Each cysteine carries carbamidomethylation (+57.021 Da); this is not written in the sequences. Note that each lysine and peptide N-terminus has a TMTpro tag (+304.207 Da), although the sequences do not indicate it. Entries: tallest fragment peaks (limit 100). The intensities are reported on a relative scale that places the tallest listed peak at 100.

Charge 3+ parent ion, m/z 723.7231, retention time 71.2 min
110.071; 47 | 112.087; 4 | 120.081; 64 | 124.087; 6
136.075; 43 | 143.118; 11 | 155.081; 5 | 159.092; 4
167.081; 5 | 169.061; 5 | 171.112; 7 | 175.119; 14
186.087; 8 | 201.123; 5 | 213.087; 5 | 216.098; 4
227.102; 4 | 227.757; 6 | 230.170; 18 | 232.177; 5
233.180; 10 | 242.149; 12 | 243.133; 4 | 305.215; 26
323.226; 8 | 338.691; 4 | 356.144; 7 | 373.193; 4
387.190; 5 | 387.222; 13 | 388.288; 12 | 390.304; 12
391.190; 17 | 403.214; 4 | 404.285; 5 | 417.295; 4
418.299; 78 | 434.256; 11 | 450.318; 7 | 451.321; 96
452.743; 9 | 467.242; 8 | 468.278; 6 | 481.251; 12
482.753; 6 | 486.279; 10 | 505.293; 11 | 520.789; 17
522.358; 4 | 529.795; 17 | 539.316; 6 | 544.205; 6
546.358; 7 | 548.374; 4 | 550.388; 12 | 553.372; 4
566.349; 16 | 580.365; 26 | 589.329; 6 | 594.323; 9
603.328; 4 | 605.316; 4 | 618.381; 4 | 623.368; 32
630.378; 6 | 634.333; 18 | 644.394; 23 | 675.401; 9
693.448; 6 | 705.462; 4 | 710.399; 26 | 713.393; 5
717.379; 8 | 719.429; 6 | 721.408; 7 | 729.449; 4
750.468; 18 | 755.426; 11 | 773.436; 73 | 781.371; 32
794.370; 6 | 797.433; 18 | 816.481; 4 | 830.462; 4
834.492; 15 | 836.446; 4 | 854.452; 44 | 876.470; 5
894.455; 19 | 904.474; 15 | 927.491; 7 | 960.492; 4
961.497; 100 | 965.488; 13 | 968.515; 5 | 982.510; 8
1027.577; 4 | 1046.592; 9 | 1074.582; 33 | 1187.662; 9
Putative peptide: LPEEMGLLQGSSGDK 0.90
PTMs: only the fixed ones; Molecular formula: C81[13C]14H159N19[15N]4O31S; Calculated monoisotopic mass: 2168.1644 Da; Bonds covered: 13 of 14
Peaks accounted for:
int GL-CO 143.118
int GL 171.112
int QG 186.087
int PE 227.102
int LQ 242.149
whole tag 305.215
int PEE 356.144
a1+ 390.304
b1+ 418.299
y1+ 451.321
y7-H2O++ 482.753
int PEEMG 544.205
y2+ 566.349
y3+ 623.368
b3+ 644.394
y4+ 710.399
b4-H2O+ 755.426
b4+ 773.436
y5+ 797.433
y6-H2O+ 836.446
y6+ 854.452
b5+ 904.474
b6+ 961.497
y7-NH3+ 965.488
y7+ 982.510
a7+ 1046.592
b7+ 1074.582
b8+ 1187.662

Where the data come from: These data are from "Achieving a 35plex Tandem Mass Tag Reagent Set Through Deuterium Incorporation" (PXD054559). The material is from Homo sapiens. Sample conditions: material: cells. The digest was prepared with trypsin. Which fragmentation method? HCD.